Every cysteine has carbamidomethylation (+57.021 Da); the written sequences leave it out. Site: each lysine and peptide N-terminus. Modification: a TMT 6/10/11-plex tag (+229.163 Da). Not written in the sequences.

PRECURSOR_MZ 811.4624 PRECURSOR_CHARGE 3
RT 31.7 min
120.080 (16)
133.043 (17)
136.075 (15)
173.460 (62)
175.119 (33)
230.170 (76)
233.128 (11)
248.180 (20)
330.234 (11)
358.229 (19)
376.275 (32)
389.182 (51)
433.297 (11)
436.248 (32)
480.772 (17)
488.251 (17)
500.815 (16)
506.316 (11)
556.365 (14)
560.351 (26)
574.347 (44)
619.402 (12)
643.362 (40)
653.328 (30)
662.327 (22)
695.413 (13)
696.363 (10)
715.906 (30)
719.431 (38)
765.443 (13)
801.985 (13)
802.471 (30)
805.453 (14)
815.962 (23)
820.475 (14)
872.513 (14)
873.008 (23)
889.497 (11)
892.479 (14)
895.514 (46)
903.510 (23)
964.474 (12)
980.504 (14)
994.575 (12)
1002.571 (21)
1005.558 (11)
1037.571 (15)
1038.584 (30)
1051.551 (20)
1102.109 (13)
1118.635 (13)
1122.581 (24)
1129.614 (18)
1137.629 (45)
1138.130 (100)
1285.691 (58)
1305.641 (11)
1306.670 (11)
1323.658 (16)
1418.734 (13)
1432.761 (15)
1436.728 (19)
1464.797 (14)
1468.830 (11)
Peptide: QGLDKFPGEVTLLCGIAR
Assignment confidence: confident
Modifications: only the fixed ones | Calculated monoisotopic mass: 2431.3663 Da | Intensity explained: 39% | Protein's organism: Homo sapiens | Order not fixed by the main ion series: G2-D4, P7-E9, L13-G15, I16-A17
Peak annotations:
120.080 (16) "immonium F"
133.043 (17) "immonium C(cam)"
136.075 (15) "none"
173.460 (62) "none"
175.119 (33) "y1"
230.170 (76) "cleaved tag"
233.128 (11) "none"
248.180 (20) "none"
330.234 (11) "a1"
358.229 (19) "b1"
376.275 (32) "none"
389.182 (51) "none"
433.297 (11) "none"
436.248 (32) "none"
480.772 (17) "none"
488.251 (17) "internal TLLC"
500.815 (16) "b5^2"
506.316 (11) "none"
556.365 (14) "none"
560.351 (26) "none"
574.347 (44) "b6^2"
619.402 (12) "none"
643.362 (40) "b4"
653.328 (30) "none"
662.327 (22) "none"
695.413 (13) "none"
696.363 (10) "none"
715.906 (30) "b9^2"
719.431 (38) "none"
765.443 (13) "b10^2"
801.985 (13) "none"
802.471 (30) "none"
805.453 (14) "precursor-18^3"
815.962 (23) "b11^2"
820.475 (14) "none"
872.513 (14) "b12^2"
873.008 (23) "b12^2 isotope"
889.497 (11) "none"
892.479 (14) "none"
895.514 (46) "y14^2"
903.510 (23) "y8"
964.474 (12) "none"
980.504 (14) "none"
994.575 (12) "none"
1002.571 (21) "y9"
1005.558 (11) "none"
1037.571 (15) "b15^2"
1038.584 (30) "none"
1051.551 (20) "none"
1102.109 (13) "none"
1118.635 (13) "none"
1122.581 (24) "none"
1129.614 (18) "none"
1137.629 (45) "none"
1138.130 (100) "none"
1285.691 (58) "y12"
1305.641 (11) "none"
1306.670 (11) "none"
1323.658 (16) "none"
1418.734 (13) "none"
1432.761 (15) "y13"
1436.728 (19) "none"
1464.797 (14) "none"
1468.830 (11) "none"

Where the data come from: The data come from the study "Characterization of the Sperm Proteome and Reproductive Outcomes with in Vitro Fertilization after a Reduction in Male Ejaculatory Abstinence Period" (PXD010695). The sample derives from Homo sapiens. The sample: material: sperm from semen; clinical group: normal. Protease: trypsin. Instrument: Orbitrap Fusion; fragmentation: HCD.